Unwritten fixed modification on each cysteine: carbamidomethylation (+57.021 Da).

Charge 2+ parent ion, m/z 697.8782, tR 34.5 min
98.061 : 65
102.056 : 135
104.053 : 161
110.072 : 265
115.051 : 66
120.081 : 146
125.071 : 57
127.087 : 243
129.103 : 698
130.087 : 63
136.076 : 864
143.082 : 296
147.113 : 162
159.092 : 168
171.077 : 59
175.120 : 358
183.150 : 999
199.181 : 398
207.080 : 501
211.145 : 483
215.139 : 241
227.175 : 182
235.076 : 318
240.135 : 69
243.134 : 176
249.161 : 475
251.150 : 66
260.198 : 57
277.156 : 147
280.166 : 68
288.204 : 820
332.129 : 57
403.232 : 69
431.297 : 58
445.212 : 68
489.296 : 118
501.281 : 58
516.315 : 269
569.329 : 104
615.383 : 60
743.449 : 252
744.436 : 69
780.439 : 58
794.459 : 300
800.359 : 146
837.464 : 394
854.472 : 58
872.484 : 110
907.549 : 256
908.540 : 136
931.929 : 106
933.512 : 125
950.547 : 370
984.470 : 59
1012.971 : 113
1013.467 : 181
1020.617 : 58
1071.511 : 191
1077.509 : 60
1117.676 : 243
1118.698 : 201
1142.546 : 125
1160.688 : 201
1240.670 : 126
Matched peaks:
mz,ion
147.113,y1 +K
260.198,y2 +I
431.297,y3 +K(carb)
780.439,y5 +YW
837.464,y6 +G
950.547,y7 +L
1160.688,y9 +PI
235.076,b2 +M(ox)S
332.129,b3 +P
445.212,b4 +I
129.103,y1-18
130.087,y1-17
933.512,y7-17
171.077,b2-64
207.080,a2
104.053,M immonium
136.076,Y immonium
159.092,W immonium
Match: M(ox)SPILGYWK(carb)IK, very likely, 90%
Mods: oxidation on M1 and carbamylation on K9; Formula: C66H103N15O16S; Monoisotopic mass: 1393.7428 Da; Share of listed intensity explained: 32%; Bond coverage: 8 of 10; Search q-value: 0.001; From protein: Glutathione S-transferase class-mu 26 kDa isozyme (P08515); Position in protein: 1-11; Taxon: Schistosoma japonicum; Neutral mass: 1393.742 Da; Residues whose order the peaks leave open: M1-S2, Y7-W8

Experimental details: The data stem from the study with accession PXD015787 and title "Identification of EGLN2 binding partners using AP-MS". Sample organism: Homo sapiens. Recorded for this sample: material: cell lysate GST pull-down; extract: GST affinity purification, tryptic peptides. Protease used: trypsin. Acquired on Q Exactive with HCD.